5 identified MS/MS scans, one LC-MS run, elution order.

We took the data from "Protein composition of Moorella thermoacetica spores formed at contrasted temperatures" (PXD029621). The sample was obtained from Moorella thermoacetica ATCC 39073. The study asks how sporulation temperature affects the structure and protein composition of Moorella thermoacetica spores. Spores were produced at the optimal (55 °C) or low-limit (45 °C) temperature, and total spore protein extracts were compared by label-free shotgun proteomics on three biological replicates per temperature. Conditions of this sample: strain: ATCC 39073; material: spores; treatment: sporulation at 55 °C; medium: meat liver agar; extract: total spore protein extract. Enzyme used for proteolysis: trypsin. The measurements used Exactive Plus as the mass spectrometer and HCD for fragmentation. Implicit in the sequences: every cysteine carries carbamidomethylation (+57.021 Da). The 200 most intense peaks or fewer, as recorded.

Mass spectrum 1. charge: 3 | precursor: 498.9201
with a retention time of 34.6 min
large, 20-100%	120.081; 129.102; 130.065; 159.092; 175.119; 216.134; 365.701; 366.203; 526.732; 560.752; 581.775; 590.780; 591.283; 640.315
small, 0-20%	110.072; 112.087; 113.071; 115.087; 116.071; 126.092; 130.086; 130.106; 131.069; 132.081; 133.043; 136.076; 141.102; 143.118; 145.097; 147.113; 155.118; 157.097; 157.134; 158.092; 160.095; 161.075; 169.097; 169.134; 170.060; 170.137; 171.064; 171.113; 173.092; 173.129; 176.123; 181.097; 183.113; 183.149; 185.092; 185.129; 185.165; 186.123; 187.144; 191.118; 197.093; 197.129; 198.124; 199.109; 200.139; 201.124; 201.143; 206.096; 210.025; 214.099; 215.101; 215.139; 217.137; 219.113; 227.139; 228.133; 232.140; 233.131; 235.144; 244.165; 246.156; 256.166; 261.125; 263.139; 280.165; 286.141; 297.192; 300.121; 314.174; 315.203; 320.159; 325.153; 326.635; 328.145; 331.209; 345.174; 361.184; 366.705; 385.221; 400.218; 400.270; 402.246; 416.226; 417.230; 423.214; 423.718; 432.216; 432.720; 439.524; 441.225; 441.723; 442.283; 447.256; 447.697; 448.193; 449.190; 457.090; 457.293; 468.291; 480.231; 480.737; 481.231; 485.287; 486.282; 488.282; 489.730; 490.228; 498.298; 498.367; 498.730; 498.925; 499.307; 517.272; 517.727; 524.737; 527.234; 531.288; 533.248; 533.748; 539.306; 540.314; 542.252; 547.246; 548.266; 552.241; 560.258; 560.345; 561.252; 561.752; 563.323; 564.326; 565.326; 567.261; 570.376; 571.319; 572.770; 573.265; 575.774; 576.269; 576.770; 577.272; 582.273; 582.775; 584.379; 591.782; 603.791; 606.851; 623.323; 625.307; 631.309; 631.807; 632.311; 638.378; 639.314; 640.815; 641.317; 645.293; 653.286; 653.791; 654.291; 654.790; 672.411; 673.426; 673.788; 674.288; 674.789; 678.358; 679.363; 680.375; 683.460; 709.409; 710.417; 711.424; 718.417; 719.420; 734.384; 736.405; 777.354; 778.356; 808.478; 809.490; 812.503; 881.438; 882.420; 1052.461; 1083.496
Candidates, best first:
1) SKVPSDIEIAQAAK and a calcium ion in place of two protons (+37.947 Da), position not fixed by the fragments (90%)
Fragment matches:
| m/z | ion |
|---|---|
| 129.10 | y1-H2O |
| 590.78 | y11^2 |
| 640.32 | y12^2 |
| 216.13 | b2 |
| 591.28 | y11^2 M+1 |
| 581.78 | y11-H2O^2 |
| 200.14 | y2-H2O |
| 315.20 | b3 |
| 640.82 | y12^2 M+1 |
| 582.27 | y11-H2O^2 M+1 |
| 147.11 | y1 |
| 631.31 | y12-H2O^2 |
| 297.19 | b3-H2O |
| 130.09 | y1-NH3 |
| 631.81 | y12-H2O^2 M+1 |
| 441.23 | y8^2 |
| 591.78 | y11^2 M+2 |
| 447.70 | b8^2 |
| 198.12 | b2-H2O |
| 145.10 | y3^2 |
| 217.14 | b2 M+1 |
| 498.93 | precursor^3 |
| 533.25 | y10-H2O^2 |
| 130.11 | y1-H2O M+1 |
| 542.25 | y10^2 |
| 488.28 | y5 |
| 582.78 | y11-H2O^2 M+2 |
| 432.22 | y8-H2O^2 |
| 641.32 | y12^2 M+2 |
| 441.72 | y8^2 M+1 |
| 199.11 | b2-NH3 |
| 201.14 | y2-H2O M+1 |
| 1083.50 | y10 |
| 201.12 | y2-NH3 |
| 300.12 | internal PSD |
| 881.44 | y8 |
| 400.22 | y4-NH3 |
| 490.23 | y9-NH3^2 |
| 632.31 | y12-H2O^2 M+2 |
| 603.79 | b11^2 |
| 533.75 | y10-H2O^2 M+1 |
| 489.73 | y9-H2O^2 |
| 432.72 | y8-H2O^2 M+1 |

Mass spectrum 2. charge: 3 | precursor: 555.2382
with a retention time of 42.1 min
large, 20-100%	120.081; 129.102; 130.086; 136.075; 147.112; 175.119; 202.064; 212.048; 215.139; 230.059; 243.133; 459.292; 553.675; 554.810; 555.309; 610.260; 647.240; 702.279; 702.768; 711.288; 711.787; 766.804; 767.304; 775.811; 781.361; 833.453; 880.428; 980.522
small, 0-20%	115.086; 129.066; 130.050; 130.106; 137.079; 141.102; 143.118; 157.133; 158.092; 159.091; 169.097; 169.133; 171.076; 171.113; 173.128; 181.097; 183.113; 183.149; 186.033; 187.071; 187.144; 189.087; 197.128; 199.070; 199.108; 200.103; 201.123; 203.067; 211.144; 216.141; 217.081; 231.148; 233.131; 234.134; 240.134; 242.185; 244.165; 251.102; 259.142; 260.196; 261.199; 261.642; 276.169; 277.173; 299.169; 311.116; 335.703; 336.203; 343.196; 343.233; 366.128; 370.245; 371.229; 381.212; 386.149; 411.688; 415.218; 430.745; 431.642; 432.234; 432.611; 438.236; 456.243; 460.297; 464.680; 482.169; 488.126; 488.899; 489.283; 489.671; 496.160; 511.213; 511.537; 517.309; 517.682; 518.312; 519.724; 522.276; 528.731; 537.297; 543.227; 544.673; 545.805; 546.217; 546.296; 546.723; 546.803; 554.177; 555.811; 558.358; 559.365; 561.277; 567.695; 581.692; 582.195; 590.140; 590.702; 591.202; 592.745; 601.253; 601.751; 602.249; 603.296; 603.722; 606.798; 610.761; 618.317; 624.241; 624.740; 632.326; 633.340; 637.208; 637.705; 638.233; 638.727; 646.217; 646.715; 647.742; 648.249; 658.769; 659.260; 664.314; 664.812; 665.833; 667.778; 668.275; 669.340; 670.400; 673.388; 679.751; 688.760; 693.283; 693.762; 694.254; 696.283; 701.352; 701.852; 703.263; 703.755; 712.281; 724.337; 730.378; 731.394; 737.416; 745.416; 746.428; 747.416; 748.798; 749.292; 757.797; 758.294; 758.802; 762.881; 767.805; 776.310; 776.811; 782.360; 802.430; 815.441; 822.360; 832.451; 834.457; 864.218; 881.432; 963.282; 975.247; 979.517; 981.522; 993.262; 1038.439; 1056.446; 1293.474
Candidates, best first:
1) LESDYSEEDVAQLK, carrying a calcium ion in place of two protons (+37.947 Da) at an undetermined site (90%)
Fragment matches:
| m/z | ion |
|---|---|
| 129.10 | y1-H2O |
| 215.14 | a2 |
| 711.29 | y12^2 |
| 766.80 | y13-H2O^2 |
| 136.08 | imm Y |
| 711.79 | y12^2 M+1 |
| 610.26 | y10^2 |
| 702.28 | y12-H2O^2 |
| 147.11 | y1 |
| 775.81 | y13^2 |
| 243.13 | b2 |
| 130.09 | y1-NH3 |
| 459.29 | y4 |
| 767.30 | y13-H2O^2 M+1 |
| 260.20 | y2 |
| 601.25 | y10-H2O^2 |
| 610.76 | y10^2 M+1 |
| 130.11 | y1-H2O M+1 |
| 558.36 | y5 |
| 776.31 | y13^2 M+1 |
| 601.75 | y10-H2O^2 M+1 |
| 767.81 | y13-H2O^2 M+2 |
| 673.39 | y6 |
| 528.73 | y9^2 |
| 667.78 | y11^2 |
| 519.72 | y9-H2O^2 |
| 299.17 | internal VAQ |
| 242.19 | y2-H2O |
| 668.28 | y11^2 M+1 |
| 658.77 | y11-H2O^2 |
| 1038.44 | y9-H2O |
| 1056.45 | y9 |
| 216.14 | a2 M+1 |
| 559.37 | y5 M+1 |
| 371.23 | y3-NH3 |
| 460.30 | y4 M+1 |
| 137.08 | imm Y M+1 |
| 659.26 | y11-NH3^2 |
| 802.43 | y7 |
| 370.25 | y3-H2O |
| 602.25 | y10-H2O^2 M+2 |
| 776.81 | y13^2 M+2 |
| 261.20 | y2 M+1 |
| 366.13 | internal SDY |

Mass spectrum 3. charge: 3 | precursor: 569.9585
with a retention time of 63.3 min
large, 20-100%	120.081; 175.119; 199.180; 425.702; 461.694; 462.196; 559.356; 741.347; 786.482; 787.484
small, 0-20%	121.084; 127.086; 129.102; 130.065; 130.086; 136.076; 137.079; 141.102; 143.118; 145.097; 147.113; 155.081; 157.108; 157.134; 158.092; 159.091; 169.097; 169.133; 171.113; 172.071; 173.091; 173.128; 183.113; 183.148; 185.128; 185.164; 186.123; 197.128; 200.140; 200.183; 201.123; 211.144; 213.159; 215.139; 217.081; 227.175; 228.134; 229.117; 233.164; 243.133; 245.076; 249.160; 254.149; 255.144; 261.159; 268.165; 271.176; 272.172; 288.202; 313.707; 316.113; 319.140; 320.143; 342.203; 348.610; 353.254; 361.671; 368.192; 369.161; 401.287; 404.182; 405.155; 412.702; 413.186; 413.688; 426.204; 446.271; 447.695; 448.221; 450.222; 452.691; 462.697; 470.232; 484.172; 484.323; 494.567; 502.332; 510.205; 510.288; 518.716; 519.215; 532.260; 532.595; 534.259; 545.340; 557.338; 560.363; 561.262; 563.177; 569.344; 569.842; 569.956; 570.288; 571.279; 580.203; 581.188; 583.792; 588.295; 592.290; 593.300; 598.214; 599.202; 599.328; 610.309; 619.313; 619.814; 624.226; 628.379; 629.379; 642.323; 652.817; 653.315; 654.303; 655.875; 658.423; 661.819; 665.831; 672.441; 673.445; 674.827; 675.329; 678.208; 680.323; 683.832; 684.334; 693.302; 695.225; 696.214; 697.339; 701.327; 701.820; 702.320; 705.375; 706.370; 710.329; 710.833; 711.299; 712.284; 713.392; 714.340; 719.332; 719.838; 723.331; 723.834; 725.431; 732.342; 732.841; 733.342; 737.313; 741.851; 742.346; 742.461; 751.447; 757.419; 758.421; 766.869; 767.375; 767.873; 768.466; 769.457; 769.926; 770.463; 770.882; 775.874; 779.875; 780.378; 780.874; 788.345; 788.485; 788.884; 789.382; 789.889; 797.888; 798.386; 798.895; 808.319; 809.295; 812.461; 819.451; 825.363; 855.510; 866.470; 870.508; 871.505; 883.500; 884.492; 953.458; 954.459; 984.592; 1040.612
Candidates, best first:
1) ILDEAVAGDNIGTLLR with a calcium ion in place of two protons (+37.947 Da) (unlocalised) (90%)
Fragment matches:
| m/z | ion |
|---|---|
| 786.48 | y7 |
| 199.18 | a2 |
| 175.12 | y1 |
| 787.48 | y7 M+1 |
| 741.35 | y14^2 |
| 559.36 | y5 |
| 732.34 | y14-H2O^2 |
| 769.46 | y7-NH3 |
| 797.89 | y15^2 |
| 569.96 | precursor^3 |
| 227.18 | b2 |
| 672.44 | y6 |
| 788.88 | y15-H2O^2 |
| 570.29 | precursor^3 M+1 |
| 732.84 | y14-H2O^2 M+1 |
| 674.83 | y13-H2O^2 |
| 741.85 | y14^2 M+1 |
| 798.39 | y15^2 M+1 |
| 683.83 | y13^2 |
| 789.38 | y15-H2O^2 M+1 |
| 770.46 | y7-NH3 M+1 |
| 675.33 | y13-H2O^2 M+1 |
| 532.26 | y15^3 |
| 534.26 | y10^2 |
| 158.09 | y1-NH3 |
| 684.33 | y13^2 M+1 |
| 560.36 | y5 M+1 |
| 494.57 | y14^3 |
| 789.89 | y15-H2O^2 M+2 |
| 342.20 | b3 |
| 200.18 | a2 M+1 |
| 401.29 | y3 |
| 271.18 | y2-NH3 |
| 619.31 | y12^2 |
| 470.23 | y8^2 |
| 228.13 | internal VAG |
| 742.35 | y14^2 M+2 |
| 788.49 | y7 M+2 |
| 157.11 | y1-H2O |
| 316.11 | internal DEA |
| 733.34 | y14-H2O^2 M+2 |
| 288.20 | y2 |
| 768.47 | y7-H2O |
| 484.32 | y4-H2O |
| 610.31 | y12-H2O^2 |
| 532.60 | y15^3 M+1 |
| 583.79 | y11^2 |
| 798.90 | y15^2 M+2 |
| 619.81 | y12^2 M+1 |
| 673.45 | y6 M+1 |
| 502.33 | y4 |

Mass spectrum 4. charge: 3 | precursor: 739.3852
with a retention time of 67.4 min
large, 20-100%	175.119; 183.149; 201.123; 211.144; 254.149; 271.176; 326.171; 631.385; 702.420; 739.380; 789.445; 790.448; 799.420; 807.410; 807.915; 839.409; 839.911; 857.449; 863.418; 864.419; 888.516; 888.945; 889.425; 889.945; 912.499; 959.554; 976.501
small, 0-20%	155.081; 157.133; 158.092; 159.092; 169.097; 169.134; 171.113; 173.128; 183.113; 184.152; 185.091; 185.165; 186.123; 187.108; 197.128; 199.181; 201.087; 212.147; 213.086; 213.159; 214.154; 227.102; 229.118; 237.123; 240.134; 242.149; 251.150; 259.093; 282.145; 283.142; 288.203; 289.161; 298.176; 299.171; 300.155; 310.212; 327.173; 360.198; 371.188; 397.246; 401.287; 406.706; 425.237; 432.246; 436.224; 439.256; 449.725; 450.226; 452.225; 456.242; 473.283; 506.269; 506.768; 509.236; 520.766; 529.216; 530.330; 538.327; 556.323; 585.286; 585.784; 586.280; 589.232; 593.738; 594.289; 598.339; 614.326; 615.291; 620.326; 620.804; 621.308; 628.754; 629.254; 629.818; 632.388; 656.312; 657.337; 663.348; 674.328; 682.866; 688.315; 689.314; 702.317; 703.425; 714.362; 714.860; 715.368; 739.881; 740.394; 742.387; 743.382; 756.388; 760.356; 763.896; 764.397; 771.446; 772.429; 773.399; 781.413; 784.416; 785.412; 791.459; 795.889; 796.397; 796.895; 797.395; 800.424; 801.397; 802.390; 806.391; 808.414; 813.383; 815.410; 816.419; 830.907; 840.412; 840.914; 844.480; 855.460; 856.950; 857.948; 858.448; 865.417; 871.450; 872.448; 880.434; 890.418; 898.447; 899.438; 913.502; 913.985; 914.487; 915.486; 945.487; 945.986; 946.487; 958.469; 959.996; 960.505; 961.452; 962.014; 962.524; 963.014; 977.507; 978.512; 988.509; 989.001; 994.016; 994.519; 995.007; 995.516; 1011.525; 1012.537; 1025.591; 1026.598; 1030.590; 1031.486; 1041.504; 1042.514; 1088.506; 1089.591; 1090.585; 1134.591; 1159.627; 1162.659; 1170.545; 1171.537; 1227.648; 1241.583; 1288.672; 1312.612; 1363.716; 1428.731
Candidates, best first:
1) IDPLVSYGGSHLIGWM[Oxidation]LANR isolated at M+1 (85%)
2) IDPLVSYGGSHLIGW[Oxidation]MLANR isolated at M+1 (15%)
Localization is not certain.
Fragment matches for the leading candidate:
| m/z | ion |
|---|---|
| 863.42 | y7 |
| 839.91 | y15^2 M+1 |
| 799.42 | y7-CH4SO |
| 175.12 | y1 |
| 912.50 | y8-CH4SO |
| 976.50 | y8 |
| 839.41 | y15^2 |
| 864.42 | y7 M+1 |
| 326.17 | b3 |
| 888.95 | y16^2 |
| 807.92 | y15-CH4SO^2 M+1 |
| 857.45 | y16-CH4SO^2 M+1 |
| 201.12 | a2 |
| 807.41 | y15-CH4SO^2 |
| 977.51 | y8 M+1 |
| 229.12 | b2 |
| 840.41 | y15^2 M+2 |
| 310.21 | internal PLV |
| 800.42 | y7-CH4SO M+1 |
| 913.50 | y8-CH4SO M+1 |
| 808.41 | y15-CH4SO^2 M+2 |
| 994.52 | y18^2 M+1 |
| 856.95 | y16-CH4SO^2 |
| 796.40 | y14^2 M+1 |
| 945.99 | y17^2 M+1 |
| 1089.59 | y9 |
| 299.17 | internal LAN |
| 962.52 | y18-CH4SO^2 M+1 |
| 1025.59 | y9-CH4SO |
| 714.36 | y13^2 |
| 857.95 | y16-CH4SO^2 M+2 |
| 360.20 | y3 |
| 1090.59 | y9 M+1 |
| 158.09 | y1-NH3 |
| 159.09 | imm W |
| 946.49 | y17^2 M+2 |
| 945.49 | y17^2 |
| 714.86 | y13^2 M+1 |
| 473.28 | y4 |
| 795.89 | y14^2 |
| 865.42 | y7 M+2 |
| 1026.60 | y9-CH4SO M+1 |
| 840.91 | y15^2 M+3 |
| 556.32 | y5-CH4SO |
| 763.90 | y14-CH4SO^2 |
| 796.90 | y14^2 M+2 |
| 715.37 | y13^2 M+2 |
| 289.16 | y2 |
| 764.40 | y14-CH4SO^2 M+1 |
| 425.24 | internal DPLV |
| 806.39 | y6 |
| 880.43 | y16-NH3^2 |
| 439.26 | b4 |
| 397.25 | internal PLVS |
| 327.17 | b3 M+1 |
| 538.33 | b5 |
| 1363.72 | y13-CH4SO |
| 978.51 | y8 M+2 |
| 298.18 | a3 |
| 797.40 | y14^2 M+3 |
| 994.02 | y18^2 |
| 962.01 | y18-CH4SO^2 |
| 858.45 | y16-CH4SO^2 M+3 |
| 657.34 | y11^2 |

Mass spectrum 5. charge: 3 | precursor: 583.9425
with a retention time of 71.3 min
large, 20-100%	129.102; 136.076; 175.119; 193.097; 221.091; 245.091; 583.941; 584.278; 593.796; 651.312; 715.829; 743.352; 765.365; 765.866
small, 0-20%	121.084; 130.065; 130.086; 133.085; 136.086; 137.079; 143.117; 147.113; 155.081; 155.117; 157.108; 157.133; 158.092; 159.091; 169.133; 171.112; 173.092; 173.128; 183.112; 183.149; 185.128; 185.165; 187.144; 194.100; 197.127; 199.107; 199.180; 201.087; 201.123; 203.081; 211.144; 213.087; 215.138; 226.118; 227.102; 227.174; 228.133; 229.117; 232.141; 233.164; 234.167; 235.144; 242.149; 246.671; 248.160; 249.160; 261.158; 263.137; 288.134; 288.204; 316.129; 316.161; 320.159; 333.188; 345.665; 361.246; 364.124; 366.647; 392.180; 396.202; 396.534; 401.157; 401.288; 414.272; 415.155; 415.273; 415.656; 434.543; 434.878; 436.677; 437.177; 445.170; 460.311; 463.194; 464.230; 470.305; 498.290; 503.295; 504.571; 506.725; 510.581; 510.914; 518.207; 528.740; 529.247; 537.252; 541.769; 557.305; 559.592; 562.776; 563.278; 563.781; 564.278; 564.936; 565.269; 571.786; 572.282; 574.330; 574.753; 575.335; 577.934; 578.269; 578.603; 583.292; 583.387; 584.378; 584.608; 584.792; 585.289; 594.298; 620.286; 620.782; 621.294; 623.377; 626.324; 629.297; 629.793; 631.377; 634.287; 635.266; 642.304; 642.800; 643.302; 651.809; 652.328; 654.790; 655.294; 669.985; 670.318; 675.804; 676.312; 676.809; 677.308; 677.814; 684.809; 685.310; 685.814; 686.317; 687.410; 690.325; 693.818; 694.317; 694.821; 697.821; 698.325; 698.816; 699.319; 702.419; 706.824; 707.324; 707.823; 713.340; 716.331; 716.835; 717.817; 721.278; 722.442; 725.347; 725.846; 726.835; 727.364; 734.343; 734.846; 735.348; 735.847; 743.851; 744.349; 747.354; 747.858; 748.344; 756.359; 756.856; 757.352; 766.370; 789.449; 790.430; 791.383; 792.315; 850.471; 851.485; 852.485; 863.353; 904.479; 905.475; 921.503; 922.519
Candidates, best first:
1) GYVEDLNAYLGQTLR plus a calcium ion in place of two protons (+37.947 Da), site not determined (90%)
Fragment matches:
| m/z | ion |
|---|---|
| 193.10 | a2 |
| 136.08 | imm Y |
| 583.94 | precursor^3 |
| 765.37 | y13^2 |
| 715.83 | y12^2 |
| 175.12 | y1 |
| 221.09 | b2 |
| 765.87 | y13^2 M+1 |
| 584.28 | precursor^3 M+1 |
| 651.31 | y11^2 |
| 707.32 | y12-NH3^2 |
| 716.33 | y12^2 M+1 |
| 706.82 | y12-H2O^2 |
| 510.58 | y13^3 |
| 756.36 | y13-H2O^2 |
| 564.94 | y14^3 |
| 574.33 | y5 |
| 756.86 | y13-H2O^2 M+1 |
| 584.61 | precursor^3 M+2 |
| 651.81 | y11^2 M+1 |
| 565.27 | y14^3 M+1 |
| 766.37 | y13^2 M+2 |
| 235.14 | internal YV-CO |
| 229.12 | internal VE |
| 201.12 | internal VE-CO |
| 716.84 | y12^2 M+2 |
| 143.12 | internal LG-CO |
| 643.30 | y11-NH3^2 M+1 |
| 194.10 | a2 M+1 |
| 158.09 | y1-NH3 |
| 642.80 | y11-NH3^2 |
| 687.41 | y6 |
| 578.27 | precursor-NH3^3 |
| 288.20 | y2 |
| 215.14 | internal TL |
| 850.47 | y7 |
| 921.50 | y8 |
| 707.82 | y12-NH3^2 M+1 |
| 171.11 | internal LG |
| 157.11 | y1-H2O |
| 187.14 | internal TL-CO |
| 137.08 | imm Y M+1 |
| 320.16 | b3 |
| 203.08 | b2-H2O |
| 197.13 | internal TL-H2O |
| 904.48 | y8-NH3 |
| 392.18 | internal YVE |
| 642.30 | y11-H2O^2 |
| 577.93 | precursor-H2O^3 |
| 263.14 | internal YV |
| 510.91 | y13^3 M+1 |
| 575.34 | y5 M+1 |
| 578.60 | precursor-NH3^3 M+1 |
| 228.13 | internal LN |
| 557.31 | y5-NH3 |
| 757.35 | y13-H2O^2 M+2 |